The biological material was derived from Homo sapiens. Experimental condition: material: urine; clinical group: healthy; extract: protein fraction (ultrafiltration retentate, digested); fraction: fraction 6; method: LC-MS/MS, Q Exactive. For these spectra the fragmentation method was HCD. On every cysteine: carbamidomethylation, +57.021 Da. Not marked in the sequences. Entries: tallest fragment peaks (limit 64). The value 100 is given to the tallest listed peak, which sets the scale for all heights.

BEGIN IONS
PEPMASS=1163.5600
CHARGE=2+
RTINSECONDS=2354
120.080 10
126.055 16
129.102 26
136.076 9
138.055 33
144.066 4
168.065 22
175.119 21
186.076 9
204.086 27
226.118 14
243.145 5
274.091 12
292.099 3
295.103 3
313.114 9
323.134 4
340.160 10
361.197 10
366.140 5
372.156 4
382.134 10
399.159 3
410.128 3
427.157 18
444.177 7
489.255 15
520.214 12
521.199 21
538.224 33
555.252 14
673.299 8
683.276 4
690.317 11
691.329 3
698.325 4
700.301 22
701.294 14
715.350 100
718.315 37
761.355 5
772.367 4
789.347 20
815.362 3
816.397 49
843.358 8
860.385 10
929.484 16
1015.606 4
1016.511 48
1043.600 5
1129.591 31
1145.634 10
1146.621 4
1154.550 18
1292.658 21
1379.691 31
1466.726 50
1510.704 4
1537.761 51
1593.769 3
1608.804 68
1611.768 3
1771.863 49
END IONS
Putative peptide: [Gln->pyro-Glu]-QSNNKYAASSYLSLTPEQWR (confidence 99%)
Formula: C103H152N28O34
Calculated mass: 2325.1026 Da
Error: +1.2 ppm
Organism: Homo sapiens
Precursor neutral mass: 2325.105 Da
Residues whose order the peaks leave open: Q1-N3, P16-E17
Ions assigned: {"immonium Y": 136.076, "y1": 175.119, "int(NK)": 243.145, "b3-H2O": 295.103, "b3": 313.114, "y2": 361.197, "a4": 399.159, "b4-NH3": 410.128, "b4": 427.157, "y3": 489.255, "b5-NH3": 538.224, "b5": 555.252, "b13-H2O^2+": 690.317, "y5-NH3": 698.325, "b6-H2O": 700.301, "b6-NH3": 701.294, "y5": 715.350, "b6": 718.315, "a7": 761.355, "b7": 789.347, "y6": 816.397, "b8-NH3": 843.358, "b8": 860.385, "y7": 929.484, "y8": 1016.511, "y9": 1129.591, "precursor-H2O^2+": 1154.550, "y10": 1292.658, "y11": 1379.691, "y12": 1466.726, "b14": 1510.704, "y13": 1537.761, "b15-H2O": 1593.769, "y14": 1608.804, "b15": 1611.768, "y15": 1771.863}